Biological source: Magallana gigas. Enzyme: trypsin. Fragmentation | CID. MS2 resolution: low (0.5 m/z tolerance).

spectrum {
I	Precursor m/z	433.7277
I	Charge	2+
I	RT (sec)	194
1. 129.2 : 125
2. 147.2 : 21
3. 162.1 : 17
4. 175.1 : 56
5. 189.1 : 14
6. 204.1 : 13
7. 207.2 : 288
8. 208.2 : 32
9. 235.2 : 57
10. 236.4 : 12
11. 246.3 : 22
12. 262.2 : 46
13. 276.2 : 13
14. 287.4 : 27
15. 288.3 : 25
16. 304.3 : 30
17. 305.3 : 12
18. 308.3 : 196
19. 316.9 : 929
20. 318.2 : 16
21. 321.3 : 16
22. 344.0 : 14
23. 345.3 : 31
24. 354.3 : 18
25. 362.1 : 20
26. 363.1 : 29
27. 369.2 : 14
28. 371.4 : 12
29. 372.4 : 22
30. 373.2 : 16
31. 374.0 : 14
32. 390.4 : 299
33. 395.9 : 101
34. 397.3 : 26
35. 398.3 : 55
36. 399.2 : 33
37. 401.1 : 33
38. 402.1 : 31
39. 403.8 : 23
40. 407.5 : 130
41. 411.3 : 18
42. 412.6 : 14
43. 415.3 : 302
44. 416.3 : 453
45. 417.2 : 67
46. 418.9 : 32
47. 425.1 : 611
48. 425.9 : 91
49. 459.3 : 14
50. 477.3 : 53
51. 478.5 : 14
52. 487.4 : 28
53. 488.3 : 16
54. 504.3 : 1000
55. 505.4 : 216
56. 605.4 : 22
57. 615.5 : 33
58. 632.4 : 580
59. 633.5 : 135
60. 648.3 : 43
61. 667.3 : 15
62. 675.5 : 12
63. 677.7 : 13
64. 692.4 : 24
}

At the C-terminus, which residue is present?
Arginine (R).

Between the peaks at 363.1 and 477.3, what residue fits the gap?
The two peaks differ by 114.2; this matches asparagine (N), residue mass 114.0.

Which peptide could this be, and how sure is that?
* SFKNQSR 98%

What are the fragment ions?
y1+ 175.1, y2+ 262.2, y4+ 504.3, y5+ 632.4, y5++ 316.9, b2+ 235.2, b3+ 363.1, b4+ 477.3, b5+ 605.4, b6+ 692.4, b3-H2O+ 345.3, a2+ 207.2, y6++ or y3+ 390.4, parent-H2O++ 425.1, b4+ isotope 478.5, y4+ isotope 505.4, y5+ isotope 633.5

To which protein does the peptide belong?
Propionyl-CoA carboxylase alpha chain, mitochondrial (A0A8W8IXM5), residues 535 to 541 (not unique: other genes encoding it, 1).

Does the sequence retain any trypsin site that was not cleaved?
1 missed: after K3.

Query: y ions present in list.
y1, y2, y4 and y5.